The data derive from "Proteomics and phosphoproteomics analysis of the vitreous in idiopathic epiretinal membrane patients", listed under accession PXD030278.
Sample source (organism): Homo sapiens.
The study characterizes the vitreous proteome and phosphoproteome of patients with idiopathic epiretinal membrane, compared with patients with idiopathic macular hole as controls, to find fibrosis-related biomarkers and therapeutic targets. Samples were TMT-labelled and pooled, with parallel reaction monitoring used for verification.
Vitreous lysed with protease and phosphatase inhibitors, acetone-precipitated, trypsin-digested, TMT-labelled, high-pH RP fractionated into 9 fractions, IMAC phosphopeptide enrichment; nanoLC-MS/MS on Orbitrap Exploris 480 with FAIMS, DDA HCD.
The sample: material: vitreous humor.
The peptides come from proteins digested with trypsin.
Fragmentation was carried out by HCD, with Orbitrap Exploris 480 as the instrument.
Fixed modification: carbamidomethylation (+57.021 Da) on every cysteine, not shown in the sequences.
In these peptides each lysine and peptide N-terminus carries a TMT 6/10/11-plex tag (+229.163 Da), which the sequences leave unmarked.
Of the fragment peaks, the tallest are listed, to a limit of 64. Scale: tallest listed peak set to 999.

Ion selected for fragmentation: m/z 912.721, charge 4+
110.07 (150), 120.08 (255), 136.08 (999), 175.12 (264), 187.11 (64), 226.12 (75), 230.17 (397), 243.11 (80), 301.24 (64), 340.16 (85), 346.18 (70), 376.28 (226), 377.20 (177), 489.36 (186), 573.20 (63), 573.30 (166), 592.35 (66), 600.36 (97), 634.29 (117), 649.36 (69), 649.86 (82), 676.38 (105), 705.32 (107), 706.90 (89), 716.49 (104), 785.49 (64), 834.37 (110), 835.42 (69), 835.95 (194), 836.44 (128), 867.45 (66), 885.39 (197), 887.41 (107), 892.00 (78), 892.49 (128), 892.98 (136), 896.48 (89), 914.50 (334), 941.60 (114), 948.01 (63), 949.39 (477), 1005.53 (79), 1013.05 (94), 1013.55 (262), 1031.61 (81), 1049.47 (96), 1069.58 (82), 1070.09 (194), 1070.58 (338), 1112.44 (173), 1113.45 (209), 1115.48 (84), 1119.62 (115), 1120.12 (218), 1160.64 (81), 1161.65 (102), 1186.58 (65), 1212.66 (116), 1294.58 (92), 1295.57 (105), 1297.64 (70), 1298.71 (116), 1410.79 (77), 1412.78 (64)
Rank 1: M(ox)PCAEDYLSVVLNQLCVLHEKTPVSDR
Estimated confidence: confident, 99%
Mods: oxidation on M1 | Molecular formula: C152[13C]8H261N39[15N]2O49S3 | Explained intensity: 45% | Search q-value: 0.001 | Source protein: Albumin (ALB, P02768) | Residues: 470-496 | Organism: Homo sapiens | Order not fixed by the main ion series: P2-C3, Y7-V11, N13-Q14, L15-V17, K21-T22, P23-D26
Peaks accounted for: 175.12 y(1)+, 573.30 y(5)+, 1031.61 y(7)+, 1160.64 y(8)+, 649.36 y(9)++, 1410.79 y(10)+, 892.00 y(13)++, 1013.05 y(15)++, 1069.58 y(16)++, 1005.53 y(24)+++, 377.20 b(1)+, 634.29 b(3)+, 705.32 b(4)+, 834.37 b(5)+, 949.39 b(6)+, 885.39 b(6)-CH4SO+, 1294.58 b(9)-H2O+, 573.20 int PCAED, 110.07 imm. H, 136.08 imm. Y, 230.17 intact tag, 649.86 y(9)++ 13C, 1161.65 y(8)+ 13C, 1295.57 b(9)-H2O+ 13C